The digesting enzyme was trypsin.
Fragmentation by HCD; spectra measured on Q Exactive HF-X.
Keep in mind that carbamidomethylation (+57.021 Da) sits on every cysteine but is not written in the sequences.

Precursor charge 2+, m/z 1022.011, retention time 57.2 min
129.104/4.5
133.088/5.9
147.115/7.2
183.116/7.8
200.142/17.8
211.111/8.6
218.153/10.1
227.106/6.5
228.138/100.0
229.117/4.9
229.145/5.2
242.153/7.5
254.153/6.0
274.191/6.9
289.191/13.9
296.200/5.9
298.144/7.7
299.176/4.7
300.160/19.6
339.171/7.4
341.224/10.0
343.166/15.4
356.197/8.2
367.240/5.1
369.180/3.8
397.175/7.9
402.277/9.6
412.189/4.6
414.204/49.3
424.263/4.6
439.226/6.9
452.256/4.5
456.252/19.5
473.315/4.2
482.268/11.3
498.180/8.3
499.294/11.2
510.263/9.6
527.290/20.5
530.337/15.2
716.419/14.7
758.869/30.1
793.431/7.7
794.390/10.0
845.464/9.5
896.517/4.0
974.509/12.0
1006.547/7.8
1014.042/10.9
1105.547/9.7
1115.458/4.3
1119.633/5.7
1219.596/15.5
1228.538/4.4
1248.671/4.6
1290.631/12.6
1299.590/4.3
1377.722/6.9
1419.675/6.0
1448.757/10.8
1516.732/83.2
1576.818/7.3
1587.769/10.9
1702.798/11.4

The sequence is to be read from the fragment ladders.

The precursor sits at m/z 1022.011 with charge 2+, so the neutral mass is 2042.007 Da.

y ions read from the C-terminal end; the starting point is water plus a proton (19.018):
y1 147.115: +128.097 = K
y2 218.153: +71.038 = A
y3 289.191: +71.038 = A
y4 402.277: +113.086 = L/I
y5 473.315: +71.038 = A
y6 530.337: +57.022 = G
y7 716.419: +186.082 = W
y8 845.464: +129.045 = E
y9 974.509: +129.045 = E
y10 1105.547: +131.038 = M
y11 1219.596: +114.049 = N
y12 1290.631: +71.035 = A
y13 1419.675: +129.044 = E
y14 1516.732: +97.057 = P
y15 1587.769: +71.037 = A
y16 1702.798: +115.029 = D
Whole peptide (MH+) minus the last y ion: 340.22 = residues left unassigned

The b series goes from the N-terminus, and its starting value is a proton (1.007):
b2 228.138: +227.131 = possibly A + R, or L/I + N, or Q + V
b3 341.224: +113.086 = L/I
b4 456.252: +115.028 = D
b5 527.290: +71.038 = A

These singly charged ions give only part of the sequence: <gap 227.131>LDAPEANMEEWGALAAK. L is written for L/I.

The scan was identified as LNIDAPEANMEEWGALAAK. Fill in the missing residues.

Gap 227.131 -> LN (227.127)
Total: 2041.978 Da calculated, 2042.007 Da from the precursor.

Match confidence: 0.99
Marked peaks: {"129.104": "y1-H2O", "147.115": "y1", "200.142": "a2", "211.111": "b2-NH3", "218.153": "y2", "227.106": "PE internal", "228.138": "b2", "242.153": "GAL internal", "289.191": "y3", "298.144": "APE internal", "300.160": "IDA internal", "341.224": "b3", "343.166": "NID internal", "369.180": "APEA internal", "402.277": "y4", "412.189": "PEAN internal", "414.204": "NIDA internal", "439.226": "b4-NH3", "456.252": "b4", "473.315": "y5", "499.294": "a5", "510.263": "b5-NH3", "527.290": "b5", "530.337": "y6", "716.419": "y7", "758.869": "y14^2+", "794.390": "y15^2+", "845.464": "y8", "974.509": "y9", "1105.547": "y10", "1219.596": "y11", "1290.631": "y12", "1419.675": "y13", "1516.732": "y14", "1587.769": "y15", "1702.798": "y16"}